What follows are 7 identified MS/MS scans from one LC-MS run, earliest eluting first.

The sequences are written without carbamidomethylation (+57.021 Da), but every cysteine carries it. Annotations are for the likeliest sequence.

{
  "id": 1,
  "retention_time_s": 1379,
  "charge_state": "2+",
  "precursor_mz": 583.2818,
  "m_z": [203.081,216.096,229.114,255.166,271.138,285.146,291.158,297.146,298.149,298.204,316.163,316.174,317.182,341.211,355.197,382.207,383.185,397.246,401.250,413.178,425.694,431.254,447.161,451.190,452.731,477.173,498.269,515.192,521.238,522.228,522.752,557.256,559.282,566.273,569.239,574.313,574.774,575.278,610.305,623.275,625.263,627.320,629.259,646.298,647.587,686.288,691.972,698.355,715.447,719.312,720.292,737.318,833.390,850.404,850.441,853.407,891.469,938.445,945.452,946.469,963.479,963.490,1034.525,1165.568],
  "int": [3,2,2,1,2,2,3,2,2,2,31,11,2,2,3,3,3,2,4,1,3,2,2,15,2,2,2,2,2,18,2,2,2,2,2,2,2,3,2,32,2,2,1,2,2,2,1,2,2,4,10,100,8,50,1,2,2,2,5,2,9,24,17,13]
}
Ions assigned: 291.158 is y3+, 451.190 is y4+, 522.228 is y5+, 623.275 is y6+, 737.318 is y7+, 850.404 is y8+, 963.490 is y9+, 1034.525 is y10+, 203.081 is b2+, 316.174 is b3+, 719.312 is y7-H2O+, 720.292 is y7-NH3+, 833.390 is y8-NH3+, 946.469 is y9-NH3+, 627.320 is b6-NH3+, 698.355 is b7-NH3+, 574.774 is p-NH3++, 216.096 is NT internal, 447.161 is NTAC internal, 575.278 is p-NH3++ isotope
Suggested sequence: MALLNTACSGK
Certainty: confident, 99%
Not ruled out: -
Precursor neutral mass: 1164.549 Da

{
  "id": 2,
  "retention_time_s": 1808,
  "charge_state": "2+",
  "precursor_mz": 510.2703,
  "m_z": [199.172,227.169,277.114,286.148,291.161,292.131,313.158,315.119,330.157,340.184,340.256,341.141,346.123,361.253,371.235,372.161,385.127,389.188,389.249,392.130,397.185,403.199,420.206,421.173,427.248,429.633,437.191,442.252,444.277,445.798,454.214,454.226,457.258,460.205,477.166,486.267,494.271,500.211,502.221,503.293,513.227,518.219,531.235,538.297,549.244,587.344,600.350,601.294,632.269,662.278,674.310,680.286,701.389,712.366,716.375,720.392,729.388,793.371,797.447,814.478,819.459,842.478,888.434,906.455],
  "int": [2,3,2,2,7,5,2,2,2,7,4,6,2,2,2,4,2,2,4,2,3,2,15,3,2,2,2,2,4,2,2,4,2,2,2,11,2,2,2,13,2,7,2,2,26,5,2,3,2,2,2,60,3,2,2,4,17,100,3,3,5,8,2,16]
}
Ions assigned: 291.161 is y3+, 420.206 is y4+, 549.244 is y5+, 680.286 is y6+, 793.371 is y7+, 397.185 is y7++, 906.455 is y8+, 227.169 is b2+, 340.256 is b3+, 600.350 is b5+, 729.388 is b6+, 531.235 is y5-H2O+, 662.278 is y6-H2O+, 888.434 is y8-H2O+, 701.389 is a6+, 346.123 is EES internal
Suggested sequence: LLLMEESGK
Certainty: confident, 99%
Not ruled out: -
Precursor neutral mass: 1018.526 Da

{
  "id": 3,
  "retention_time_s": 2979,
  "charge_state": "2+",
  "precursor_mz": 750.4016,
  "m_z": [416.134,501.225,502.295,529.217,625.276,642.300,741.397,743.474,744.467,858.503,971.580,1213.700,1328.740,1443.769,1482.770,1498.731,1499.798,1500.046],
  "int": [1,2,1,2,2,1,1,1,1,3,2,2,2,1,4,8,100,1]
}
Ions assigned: 502.295 is y5+, 743.474 is y7+, 858.503 is y8+, 971.580 is y9+, 1213.700 is y11+, 1328.740 is y12+, 416.134 is b4+, 529.217 is b5+, 642.300 is b6+, 625.276 is b6-NH3+, 501.225 is a5+, 741.397 is p-H2O++, 1499.798 is p+
Suggested sequence: GNDELLDKINGALK
Certainty: probable, 90%
Not ruled out: -
Precursor neutral mass: 1498.789 Da

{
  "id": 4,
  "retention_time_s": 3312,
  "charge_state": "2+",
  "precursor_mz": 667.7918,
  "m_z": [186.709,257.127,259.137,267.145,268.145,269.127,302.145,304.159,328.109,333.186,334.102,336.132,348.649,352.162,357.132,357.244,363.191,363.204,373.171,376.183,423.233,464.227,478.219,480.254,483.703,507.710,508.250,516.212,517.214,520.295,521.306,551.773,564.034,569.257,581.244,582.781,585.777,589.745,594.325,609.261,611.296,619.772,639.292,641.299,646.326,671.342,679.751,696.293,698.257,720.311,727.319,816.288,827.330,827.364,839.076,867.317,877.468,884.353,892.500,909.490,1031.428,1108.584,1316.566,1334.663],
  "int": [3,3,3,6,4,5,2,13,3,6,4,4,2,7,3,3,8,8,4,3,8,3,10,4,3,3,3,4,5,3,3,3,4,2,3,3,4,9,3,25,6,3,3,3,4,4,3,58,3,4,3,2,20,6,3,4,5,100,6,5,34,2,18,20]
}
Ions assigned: 363.191 is y3+, 478.219 is y4+, 609.261 is y5+, 696.293 is y6+, 348.649 is y6++, 827.330 is y7+, 884.353 is y8+, 1031.428 is y9+, 516.212 is y9++, 589.745 is y10++, 304.159 is b3+, 508.250 is b5+, 639.292 is b6+, 259.137 is y2-NH3+, 867.317 is y8-NH3+, 480.254 is a5+, 611.296 is a6+, 334.102 is SMD internal, 336.132 is FGM internal, 352.162 is FFG internal
Suggested sequence: GVFFGMSMDSTR
Certainty: confident, 99%
Not ruled out: -
Precursor neutral mass: 1333.569 Da

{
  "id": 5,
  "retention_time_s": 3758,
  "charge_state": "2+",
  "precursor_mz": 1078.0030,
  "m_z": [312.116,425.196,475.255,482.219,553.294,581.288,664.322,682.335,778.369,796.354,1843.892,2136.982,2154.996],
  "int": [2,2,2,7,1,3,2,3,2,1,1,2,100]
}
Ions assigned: 475.255 is y4+, 778.369 is y7+, 1843.892 is y17+, 312.116 is b3+, 425.196 is b4+, 482.219 is b5+, 581.288 is b6+, 682.335 is b7+, 664.322 is b7-H2O+, 796.354 is b8-NH3+, 553.294 is a6+, 2154.996 is p+
Suggested sequence: (pyro)-QAELGVTMSAYKDTSDAWAK
Certainty: probable, 90%
Not ruled out: -
Precursor neutral mass: 2153.991 Da

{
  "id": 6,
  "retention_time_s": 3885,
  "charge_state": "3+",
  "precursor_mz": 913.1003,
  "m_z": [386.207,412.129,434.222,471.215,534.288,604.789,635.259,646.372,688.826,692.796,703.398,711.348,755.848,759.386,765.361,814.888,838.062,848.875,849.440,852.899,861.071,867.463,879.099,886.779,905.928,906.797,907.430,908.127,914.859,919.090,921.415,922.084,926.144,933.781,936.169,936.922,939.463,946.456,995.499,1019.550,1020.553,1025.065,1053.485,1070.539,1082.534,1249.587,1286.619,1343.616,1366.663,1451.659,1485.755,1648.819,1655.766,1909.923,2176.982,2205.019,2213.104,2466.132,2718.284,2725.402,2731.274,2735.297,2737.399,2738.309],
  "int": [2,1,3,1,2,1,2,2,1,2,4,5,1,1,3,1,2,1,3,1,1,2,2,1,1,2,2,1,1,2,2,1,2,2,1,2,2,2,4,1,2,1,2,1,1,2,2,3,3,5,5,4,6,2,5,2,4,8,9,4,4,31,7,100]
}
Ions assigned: 434.222 is y4+, 646.372 is y6+, 703.398 is y7+, 995.499 is y9+, 1082.534 is y10+, 1286.619 is y12+, 765.361 is y14++, 2466.132 is y23+, 604.789 is b12++, 1451.659 is b14+, 1655.766 is b16+, 2205.019 is b21+, 849.440 is y8-NH3+, 946.456 is b9-NH3+, 688.826 is b13-H2O++, 907.430 is p-NH3+++
Suggested sequence: ASLPSTDKYASSWGGFSEYGLVTDAK
Certainty: probable, 90%
Not ruled out: -
Precursor neutral mass: 2736.279 Da

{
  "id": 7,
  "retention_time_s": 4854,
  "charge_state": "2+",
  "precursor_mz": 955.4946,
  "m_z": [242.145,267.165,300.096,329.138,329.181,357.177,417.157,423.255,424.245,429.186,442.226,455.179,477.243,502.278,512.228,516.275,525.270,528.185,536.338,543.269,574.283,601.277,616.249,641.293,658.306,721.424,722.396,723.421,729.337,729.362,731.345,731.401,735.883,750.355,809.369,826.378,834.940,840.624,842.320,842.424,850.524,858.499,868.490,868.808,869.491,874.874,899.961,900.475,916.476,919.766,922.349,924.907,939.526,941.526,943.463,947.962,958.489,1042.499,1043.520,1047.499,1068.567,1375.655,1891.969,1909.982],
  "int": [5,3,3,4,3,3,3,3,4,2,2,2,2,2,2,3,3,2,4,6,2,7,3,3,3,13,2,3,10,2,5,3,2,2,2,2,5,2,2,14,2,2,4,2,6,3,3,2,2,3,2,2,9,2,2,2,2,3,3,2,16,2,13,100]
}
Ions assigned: 423.255 is y3+, 536.338 is y4+, 721.424 is y6+, 868.490 is y7+, 939.526 is y8+, 1068.567 is y9+, 834.940 is y15++, 442.226 is b4+, 543.269 is b5+, 658.306 is b6+, 729.337 is b7+, 842.424 is b8+, 1042.499 is b10+, 525.270 is b5-H2O+, 1909.982 is p+, 417.157 is EATD internal
Suggested sequence: LQEATDALEAFGQIYLK
Certainty: confident, 99%
Not ruled out: -
Precursor neutral mass: 1908.975 Da

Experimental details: The protease used was trypsin.